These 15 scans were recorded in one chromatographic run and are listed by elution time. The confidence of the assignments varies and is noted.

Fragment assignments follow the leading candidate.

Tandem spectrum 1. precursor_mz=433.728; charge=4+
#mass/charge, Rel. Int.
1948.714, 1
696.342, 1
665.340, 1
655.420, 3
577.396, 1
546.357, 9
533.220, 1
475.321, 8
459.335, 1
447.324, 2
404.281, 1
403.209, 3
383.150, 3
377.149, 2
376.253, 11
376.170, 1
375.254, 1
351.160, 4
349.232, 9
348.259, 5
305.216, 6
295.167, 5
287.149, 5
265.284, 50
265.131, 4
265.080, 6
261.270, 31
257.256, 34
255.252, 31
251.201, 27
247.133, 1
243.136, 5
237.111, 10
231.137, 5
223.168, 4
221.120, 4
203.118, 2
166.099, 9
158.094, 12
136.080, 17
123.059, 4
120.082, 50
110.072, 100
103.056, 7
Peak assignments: 696.342 [y5], 376.253 [b1 +(tmtpro)-A], 475.321 [b2 +V], 546.357 [b3 +A], 158.094 [y1-NH3], 348.259 [a1], 447.324 [a2], 376.170 [HHT internal], 110.072 [Imm-H], 120.082 [Imm-F], 305.216 [whole tag]
Best match: (tmtpro)-AVAHHTDC(cam)TFIR
Probability: 0.90

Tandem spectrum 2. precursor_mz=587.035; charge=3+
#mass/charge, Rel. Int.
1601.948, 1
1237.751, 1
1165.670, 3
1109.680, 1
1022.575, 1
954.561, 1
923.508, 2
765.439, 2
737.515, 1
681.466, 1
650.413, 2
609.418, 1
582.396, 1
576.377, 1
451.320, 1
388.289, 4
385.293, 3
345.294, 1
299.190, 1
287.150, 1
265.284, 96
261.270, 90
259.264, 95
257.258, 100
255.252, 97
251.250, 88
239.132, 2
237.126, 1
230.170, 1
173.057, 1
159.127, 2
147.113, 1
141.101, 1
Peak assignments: 451.320 [y1 +K(tmtpro)], 650.413 [y4 +GAA], 765.439 [y5 +D], 923.508 [y7 +SA], 1022.575 [y8 +V], 737.515 [b1 +(tmtpro)-K(tmtpro)], 1109.680 [b5]
Best match: (tmtpro)-K(tmtpro)VSADGAAK(tmtpro)
Probability: 0.90

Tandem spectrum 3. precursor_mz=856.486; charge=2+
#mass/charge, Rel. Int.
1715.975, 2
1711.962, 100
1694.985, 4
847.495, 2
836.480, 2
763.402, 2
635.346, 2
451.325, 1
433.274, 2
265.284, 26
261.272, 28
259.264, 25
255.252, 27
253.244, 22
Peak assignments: 451.325 [y1 +K(tmtpro)], 836.480 [y4 +QEQ], 433.274 [b1 +(tmtpro)-Q], 635.346 [b3 +AM], 763.402 [b4 +Q], 847.495 [prec-H2O^2], 1711.962 [prec]
Best match: (tmtpro)-QAMQIQEQK(tmtpro)
Probability: 0.90

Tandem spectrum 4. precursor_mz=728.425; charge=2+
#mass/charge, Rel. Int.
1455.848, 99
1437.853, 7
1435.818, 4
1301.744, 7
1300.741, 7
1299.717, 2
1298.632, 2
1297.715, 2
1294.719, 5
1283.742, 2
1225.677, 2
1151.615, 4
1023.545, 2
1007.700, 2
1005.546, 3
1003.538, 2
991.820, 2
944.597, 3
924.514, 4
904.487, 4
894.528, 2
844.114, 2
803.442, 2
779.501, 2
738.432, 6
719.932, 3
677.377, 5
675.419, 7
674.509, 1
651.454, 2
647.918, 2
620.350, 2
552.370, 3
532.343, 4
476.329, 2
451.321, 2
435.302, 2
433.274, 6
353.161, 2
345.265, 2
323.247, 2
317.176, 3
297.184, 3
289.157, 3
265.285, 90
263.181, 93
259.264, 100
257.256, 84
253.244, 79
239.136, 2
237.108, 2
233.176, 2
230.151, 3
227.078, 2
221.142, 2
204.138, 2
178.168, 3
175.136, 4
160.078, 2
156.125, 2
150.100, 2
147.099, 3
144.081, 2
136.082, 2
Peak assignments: 451.321 [y1 +K(tmtpro)], 552.370 [y2 +T], 738.432 [y4 +GE], 924.514 [y5 +W], 433.274 [b1 +(tmtpro)-Q], 532.343 [b2 +V], 904.487 [b5 +WGE], 1455.848 [prec]
Best match: (tmtpro)-QVWGETK(tmtpro)
Probability: 0.90

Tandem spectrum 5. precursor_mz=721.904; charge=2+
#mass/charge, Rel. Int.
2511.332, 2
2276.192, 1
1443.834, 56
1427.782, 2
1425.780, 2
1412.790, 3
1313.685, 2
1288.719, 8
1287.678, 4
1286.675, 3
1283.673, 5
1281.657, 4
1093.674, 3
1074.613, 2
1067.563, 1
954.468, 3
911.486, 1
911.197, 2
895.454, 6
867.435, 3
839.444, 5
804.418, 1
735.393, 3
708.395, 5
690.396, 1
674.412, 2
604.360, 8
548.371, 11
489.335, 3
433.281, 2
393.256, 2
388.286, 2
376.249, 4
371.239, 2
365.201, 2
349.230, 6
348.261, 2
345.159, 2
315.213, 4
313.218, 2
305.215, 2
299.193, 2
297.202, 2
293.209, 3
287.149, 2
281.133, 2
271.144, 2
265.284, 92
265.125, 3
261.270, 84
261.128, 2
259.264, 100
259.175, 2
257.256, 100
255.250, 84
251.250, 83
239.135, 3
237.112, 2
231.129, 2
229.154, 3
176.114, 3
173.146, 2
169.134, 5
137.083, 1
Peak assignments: 548.371 [y2 +PK(tmtpro)], 708.395 [y3 +C(cam)], 839.444 [y4 +M], 954.468 [y5 +D], 1067.563 [y6 +I], 376.249 [b1 +(tmtpro)-A], 489.335 [b2 +I], 604.360 [b3 +D], 735.393 [b4 +M], 348.261 [a1], 305.215 [whole tag]
Best match: (tmtpro)-AIDMC(cam)PK(tmtpro)
Probability: 0.90

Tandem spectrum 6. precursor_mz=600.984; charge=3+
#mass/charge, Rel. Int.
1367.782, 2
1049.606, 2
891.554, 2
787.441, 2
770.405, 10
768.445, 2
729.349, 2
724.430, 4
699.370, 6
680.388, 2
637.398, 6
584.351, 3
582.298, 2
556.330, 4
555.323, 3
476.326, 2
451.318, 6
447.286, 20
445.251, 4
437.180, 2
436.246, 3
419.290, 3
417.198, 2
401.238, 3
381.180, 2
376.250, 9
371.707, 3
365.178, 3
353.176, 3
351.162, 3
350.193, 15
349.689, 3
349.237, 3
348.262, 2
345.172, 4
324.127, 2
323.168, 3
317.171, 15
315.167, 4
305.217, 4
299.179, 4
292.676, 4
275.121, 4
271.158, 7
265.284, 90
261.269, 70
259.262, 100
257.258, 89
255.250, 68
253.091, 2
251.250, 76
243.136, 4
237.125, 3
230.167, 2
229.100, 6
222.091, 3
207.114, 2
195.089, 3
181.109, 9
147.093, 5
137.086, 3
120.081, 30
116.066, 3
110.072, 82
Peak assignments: 451.318 [y1 +K(tmtpro)], 637.398 [y2 +W], 724.430 [y3 +S], 376.250 [b1 +(tmtpro)-A], 447.286 [b2 +A], 584.351 [b3 +H], 292.676 [b3^2], 699.370 [b4 +D], 350.193 [b4^2], 770.405 [b5 +A], 419.290 [a2], 324.127 [AHD internal], 110.072 [Imm-H], 120.081 [Imm-F]
Best match: (tmtpro)-AAHDAFC(cam)SWK(tmtpro)
Probability: 0.99

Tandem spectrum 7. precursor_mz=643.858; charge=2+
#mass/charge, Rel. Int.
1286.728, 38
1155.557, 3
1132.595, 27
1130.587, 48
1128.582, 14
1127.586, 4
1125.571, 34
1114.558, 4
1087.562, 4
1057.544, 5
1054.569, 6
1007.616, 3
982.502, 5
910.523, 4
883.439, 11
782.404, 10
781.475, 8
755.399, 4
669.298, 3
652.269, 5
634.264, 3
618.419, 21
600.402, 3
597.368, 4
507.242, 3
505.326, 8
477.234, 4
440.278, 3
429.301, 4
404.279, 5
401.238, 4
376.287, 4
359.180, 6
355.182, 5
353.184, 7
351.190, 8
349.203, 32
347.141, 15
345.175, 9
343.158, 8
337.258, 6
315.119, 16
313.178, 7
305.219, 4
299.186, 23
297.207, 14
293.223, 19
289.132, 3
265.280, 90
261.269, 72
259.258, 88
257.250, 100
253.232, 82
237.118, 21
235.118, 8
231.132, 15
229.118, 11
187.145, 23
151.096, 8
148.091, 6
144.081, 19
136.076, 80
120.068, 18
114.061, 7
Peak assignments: 669.298 [y5], 883.439 [y7 +TI], 404.279 [b1 +(tmtpro)-V], 505.326 [b2 +T], 618.419 [b3 +I], 781.475 [b4 +Y], 910.523 [b5 +E], 289.132 [y2-NH3], 652.269 [y5-NH3], 600.402 [b3-H2O], 376.287 [a1], 136.076 [Imm-Y]
Best match: (tmtpro)-VTIYEAMR
Probability: 0.90

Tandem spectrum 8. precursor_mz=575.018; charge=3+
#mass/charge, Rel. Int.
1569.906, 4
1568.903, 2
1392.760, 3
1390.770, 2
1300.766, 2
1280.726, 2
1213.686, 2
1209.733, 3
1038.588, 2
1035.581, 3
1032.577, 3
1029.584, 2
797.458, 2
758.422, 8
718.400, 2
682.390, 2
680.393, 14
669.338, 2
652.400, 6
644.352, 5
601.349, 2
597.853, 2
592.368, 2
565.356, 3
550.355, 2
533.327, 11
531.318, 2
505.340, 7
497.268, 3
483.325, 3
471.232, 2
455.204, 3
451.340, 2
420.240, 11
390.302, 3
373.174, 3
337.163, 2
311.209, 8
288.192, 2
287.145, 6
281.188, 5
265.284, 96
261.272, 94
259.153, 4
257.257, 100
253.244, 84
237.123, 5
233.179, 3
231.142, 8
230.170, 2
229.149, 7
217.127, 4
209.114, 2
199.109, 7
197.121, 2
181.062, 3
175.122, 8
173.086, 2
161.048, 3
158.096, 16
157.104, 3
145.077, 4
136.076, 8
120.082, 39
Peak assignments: 175.122 [y1 +R], 758.422 [y6], 533.327 [b2 +(tmtpro)-LD], 483.325 [b3^2 +K(tmtpro)], 1209.733 [b5 +PF], 497.268 [y4-NH3], 644.352 [y5-NH3], 390.302 [a1], 505.340 [a2], 120.082 [Imm-F]
Best match: (tmtpro)-LDK(tmtpro)PFPELR
Probability: 0.90

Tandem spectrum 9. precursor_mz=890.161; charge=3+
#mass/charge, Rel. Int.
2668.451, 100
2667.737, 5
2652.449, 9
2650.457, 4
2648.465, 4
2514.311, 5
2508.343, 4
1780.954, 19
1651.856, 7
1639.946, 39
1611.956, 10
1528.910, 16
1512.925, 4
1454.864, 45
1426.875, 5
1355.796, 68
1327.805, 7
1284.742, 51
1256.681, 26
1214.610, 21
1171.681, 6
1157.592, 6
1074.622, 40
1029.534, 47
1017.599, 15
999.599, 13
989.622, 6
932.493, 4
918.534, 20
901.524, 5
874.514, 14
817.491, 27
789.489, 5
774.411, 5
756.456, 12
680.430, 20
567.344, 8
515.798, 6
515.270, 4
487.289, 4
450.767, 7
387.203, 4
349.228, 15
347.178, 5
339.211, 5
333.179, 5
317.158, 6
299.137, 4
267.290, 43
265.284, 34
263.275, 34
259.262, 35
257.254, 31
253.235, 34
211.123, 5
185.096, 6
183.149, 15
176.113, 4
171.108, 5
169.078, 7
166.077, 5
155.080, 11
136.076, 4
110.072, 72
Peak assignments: 774.411 [y7], 932.493 [y9 +SA], 1029.534 [y10 +P], 515.270 [y10^2], 1157.592 [y11 +Q], 1214.610 [y12 +G], 1651.856 [y17], 567.344 [b2 +(tmtpro)-YV], 680.430 [b3 +I], 817.491 [b4 +H], 918.534 [b5 +T], 1017.599 [b6 +V], 1074.622 [b7 +G], 1171.681 [b8 +P], 1284.742 [b9 +I], 1355.796 [b10 +A], 1454.864 [b11 +V], 756.456 [b12^2 +G], 1639.946 [b13 +Q], 450.767 [b5-H2O^2], 999.599 [b6-H2O], 789.489 [a4], 1327.805 [a10], 1426.875 [a11], 1611.956 [a13], 155.080 [GP internal], 110.072 [Imm-H], 136.076 [Imm-Y]
Best match: (tmtpro)-YVIHTVGPIAVGQPSASQAAELR
Probability: 0.99

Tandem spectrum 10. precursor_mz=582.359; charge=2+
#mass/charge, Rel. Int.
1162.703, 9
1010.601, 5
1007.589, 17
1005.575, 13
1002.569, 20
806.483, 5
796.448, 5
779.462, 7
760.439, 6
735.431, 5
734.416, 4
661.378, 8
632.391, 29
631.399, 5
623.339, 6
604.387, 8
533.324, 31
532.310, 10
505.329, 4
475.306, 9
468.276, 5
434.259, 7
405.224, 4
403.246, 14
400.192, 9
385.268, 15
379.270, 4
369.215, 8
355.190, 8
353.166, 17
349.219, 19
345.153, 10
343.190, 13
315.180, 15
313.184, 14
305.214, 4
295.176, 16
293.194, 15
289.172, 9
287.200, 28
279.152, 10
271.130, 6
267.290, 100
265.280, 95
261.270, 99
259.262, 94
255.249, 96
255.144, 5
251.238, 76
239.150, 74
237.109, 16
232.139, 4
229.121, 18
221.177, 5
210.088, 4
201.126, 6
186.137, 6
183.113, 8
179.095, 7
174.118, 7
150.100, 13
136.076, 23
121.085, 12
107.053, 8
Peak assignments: 631.399 [y5], 760.439 [y6 +E], 533.324 [b2 +(tmtpro)-VE], 632.391 [b3 +V], 779.462 [b4 +F], 255.144 [y2-NH3], 505.329 [a2], 604.387 [a3], 305.214 [whole tag]
Best match: (tmtpro)-VEVFLPR
Probability: 0.90

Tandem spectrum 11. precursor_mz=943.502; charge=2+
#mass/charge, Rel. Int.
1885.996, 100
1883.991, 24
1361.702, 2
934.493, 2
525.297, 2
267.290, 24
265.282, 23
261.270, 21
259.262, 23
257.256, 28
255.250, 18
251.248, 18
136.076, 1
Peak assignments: 1361.702 [y8], 525.297 [b2 +(tmtpro)-GY], 934.493 [prec-H2O^2], 1885.996 [prec], 136.076 [Imm-Y]
Best match: (tmtpro)-GYPTIC(cam)YFEK(tmtpro)
Probability: 0.60
Lower-ranked matches: another sequence or form - 0.40

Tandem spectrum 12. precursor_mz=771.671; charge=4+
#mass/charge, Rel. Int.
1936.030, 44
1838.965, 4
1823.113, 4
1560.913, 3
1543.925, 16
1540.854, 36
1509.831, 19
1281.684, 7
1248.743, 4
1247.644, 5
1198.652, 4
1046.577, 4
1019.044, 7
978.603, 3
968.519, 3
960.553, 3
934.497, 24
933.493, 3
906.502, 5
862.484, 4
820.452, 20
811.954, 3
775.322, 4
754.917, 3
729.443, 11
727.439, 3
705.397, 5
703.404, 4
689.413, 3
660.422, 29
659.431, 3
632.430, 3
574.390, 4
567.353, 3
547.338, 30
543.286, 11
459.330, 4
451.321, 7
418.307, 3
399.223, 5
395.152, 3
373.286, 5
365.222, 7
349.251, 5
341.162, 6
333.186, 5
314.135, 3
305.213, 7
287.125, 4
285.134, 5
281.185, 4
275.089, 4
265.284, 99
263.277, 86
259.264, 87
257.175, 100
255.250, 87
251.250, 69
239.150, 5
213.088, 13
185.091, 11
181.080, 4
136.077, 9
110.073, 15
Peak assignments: 451.321 [y1 +K(tmtpro)], 567.353 [y4^2 +SYK(tmtpro)], 1248.743 [y5 +D], 1509.831 [y7 +TC(cam)], 811.954 [y8^2 +L], 862.484 [y9^2 +T], 1838.965 [y10 +D], 1936.030 [y11 +P], 968.519 [y11^2], 1019.044 [y12^2 +T], 547.338 [b2 +(tmtpro)-LE], 660.422 [b3 +I], 820.452 [b4 +C(cam)], 934.497 [b5 +N], 632.430 [a3], 906.502 [a5], 314.135 [TPD internal], 136.077 [Imm-Y], 305.213 [whole tag]
Best match: (tmtpro)-LEIC(cam)NLTPDTLTC(cam)DSYK(tmtpro)K(tmtpro)
Probability: 0.99

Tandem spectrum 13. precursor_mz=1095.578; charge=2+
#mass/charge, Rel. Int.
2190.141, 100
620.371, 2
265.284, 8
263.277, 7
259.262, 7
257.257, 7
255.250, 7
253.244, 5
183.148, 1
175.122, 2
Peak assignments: 175.122 [y1 +R], 620.371 [b3 +(tmtpro)-AML], 2190.141 [prec]
Best match: (tmtpro)-AMLPLYDTGSGTIYDLR
Probability: 0.60
Lower-ranked matches: another sequence or form - 0.40

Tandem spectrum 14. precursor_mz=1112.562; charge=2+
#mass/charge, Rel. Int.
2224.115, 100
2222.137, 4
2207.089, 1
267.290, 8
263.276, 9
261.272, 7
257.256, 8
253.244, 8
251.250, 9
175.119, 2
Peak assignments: 175.119 [y1 +R], 2224.115 [prec]
Best match: (tmtpro)-NC(cam)LGDVC(cam)ILNATDWLR
Probability: 0.60
Lower-ranked matches: another sequence or form - 0.40

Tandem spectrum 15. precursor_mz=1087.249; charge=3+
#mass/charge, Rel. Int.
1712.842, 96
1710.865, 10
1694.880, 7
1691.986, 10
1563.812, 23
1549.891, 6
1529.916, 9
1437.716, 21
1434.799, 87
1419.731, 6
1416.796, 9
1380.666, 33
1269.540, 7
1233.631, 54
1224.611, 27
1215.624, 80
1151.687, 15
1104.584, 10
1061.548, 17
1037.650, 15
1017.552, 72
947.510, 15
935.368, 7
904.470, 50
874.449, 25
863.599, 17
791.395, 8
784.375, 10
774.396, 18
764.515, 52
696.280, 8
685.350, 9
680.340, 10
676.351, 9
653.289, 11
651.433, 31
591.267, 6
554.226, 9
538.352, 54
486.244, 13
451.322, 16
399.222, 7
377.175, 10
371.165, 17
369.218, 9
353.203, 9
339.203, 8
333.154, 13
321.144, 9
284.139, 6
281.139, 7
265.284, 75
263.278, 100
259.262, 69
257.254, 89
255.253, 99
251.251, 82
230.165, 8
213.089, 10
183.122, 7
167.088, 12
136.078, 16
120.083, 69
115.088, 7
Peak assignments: 451.322 [y1 +K(tmtpro)], 538.352 [y2 +S], 651.433 [y3 +L], 764.515 [y4 +L], 863.599 [y5 +V], 1037.650 [y7 +SS], 1151.687 [y8 +N], 1434.799 [y11 +PDA], 676.351 [b3 +(tmtpro)-NQE], 791.395 [b4 +D], 904.470 [b5 +L], 1017.552 [b6 +L], 1104.584 [b7 +S], 1233.631 [b8 +E], 1437.716 [b10 +FG], 1712.842 [b12 +QF], 1416.796 [y11-H2O], 1529.916 [y12-H2O], 1215.624 [b8-H2O], 1419.731 [b10-H2O], 333.154 [FGQ internal], 120.083 [Imm-F]
Best match: (tmtpro)-NQEDLLSEFGQFLPDANSSVLLSK(tmtpro)
Probability: 0.99

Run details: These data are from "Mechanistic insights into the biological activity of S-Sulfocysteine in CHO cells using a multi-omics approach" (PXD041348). Taxonomy: Cricetulus griseus. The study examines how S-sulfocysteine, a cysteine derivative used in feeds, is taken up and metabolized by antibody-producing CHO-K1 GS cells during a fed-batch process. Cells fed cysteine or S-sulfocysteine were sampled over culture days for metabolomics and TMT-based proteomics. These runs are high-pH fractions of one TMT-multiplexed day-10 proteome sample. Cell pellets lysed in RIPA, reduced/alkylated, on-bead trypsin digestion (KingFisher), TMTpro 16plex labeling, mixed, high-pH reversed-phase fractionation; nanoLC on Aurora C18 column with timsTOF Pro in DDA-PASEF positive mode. Enzymatic digestion was performed using trypsin. The peptides were measured on timsTOF Pro.